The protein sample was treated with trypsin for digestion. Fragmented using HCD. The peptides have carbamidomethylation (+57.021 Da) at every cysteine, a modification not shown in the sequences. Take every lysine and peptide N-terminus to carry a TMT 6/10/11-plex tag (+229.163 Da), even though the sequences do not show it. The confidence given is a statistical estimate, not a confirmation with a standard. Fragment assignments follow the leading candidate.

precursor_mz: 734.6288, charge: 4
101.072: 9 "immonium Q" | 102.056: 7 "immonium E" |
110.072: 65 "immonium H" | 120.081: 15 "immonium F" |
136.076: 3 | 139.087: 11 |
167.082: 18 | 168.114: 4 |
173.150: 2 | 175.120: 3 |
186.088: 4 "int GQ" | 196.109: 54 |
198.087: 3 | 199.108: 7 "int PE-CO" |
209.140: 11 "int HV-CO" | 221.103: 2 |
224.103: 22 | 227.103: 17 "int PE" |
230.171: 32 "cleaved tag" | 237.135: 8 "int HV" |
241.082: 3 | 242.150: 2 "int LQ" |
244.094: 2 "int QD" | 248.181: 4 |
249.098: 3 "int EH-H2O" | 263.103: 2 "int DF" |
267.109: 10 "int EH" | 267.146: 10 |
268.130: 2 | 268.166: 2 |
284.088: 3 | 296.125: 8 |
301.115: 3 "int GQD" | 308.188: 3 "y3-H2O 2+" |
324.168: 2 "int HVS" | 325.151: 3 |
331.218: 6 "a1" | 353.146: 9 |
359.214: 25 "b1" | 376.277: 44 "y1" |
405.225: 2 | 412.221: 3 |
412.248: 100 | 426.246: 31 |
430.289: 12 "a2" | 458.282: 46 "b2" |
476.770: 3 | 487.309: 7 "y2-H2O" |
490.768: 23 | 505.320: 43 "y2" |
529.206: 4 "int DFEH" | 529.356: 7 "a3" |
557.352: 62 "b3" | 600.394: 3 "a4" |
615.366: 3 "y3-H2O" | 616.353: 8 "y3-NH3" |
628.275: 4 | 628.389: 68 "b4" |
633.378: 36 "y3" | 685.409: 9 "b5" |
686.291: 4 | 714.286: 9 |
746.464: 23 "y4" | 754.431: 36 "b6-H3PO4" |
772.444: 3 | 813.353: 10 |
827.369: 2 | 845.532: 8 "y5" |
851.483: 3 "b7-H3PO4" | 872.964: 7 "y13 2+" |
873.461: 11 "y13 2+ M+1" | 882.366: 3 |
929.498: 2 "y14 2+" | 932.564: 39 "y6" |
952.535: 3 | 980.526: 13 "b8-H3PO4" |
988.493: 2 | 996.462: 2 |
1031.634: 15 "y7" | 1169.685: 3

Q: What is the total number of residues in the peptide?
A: It has 22 residues.

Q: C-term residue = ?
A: Lysine, written K.

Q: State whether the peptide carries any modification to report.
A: Yes, modified as follows: phosphorylation on S6.

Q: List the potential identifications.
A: EVVAGS(ph)PELGQDFEHVSVLQEK [99%]

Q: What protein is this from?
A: Spectrin beta chain (Sptbn4, Q8VIE5), residues 1743 to 1764.

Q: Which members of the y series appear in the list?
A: y1, y2, y3, y4, y5, y6, y7, y13 and y14.

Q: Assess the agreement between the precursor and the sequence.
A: The calculated m/z equals 734.6268; accordingly, the error equals +2.7 ppm.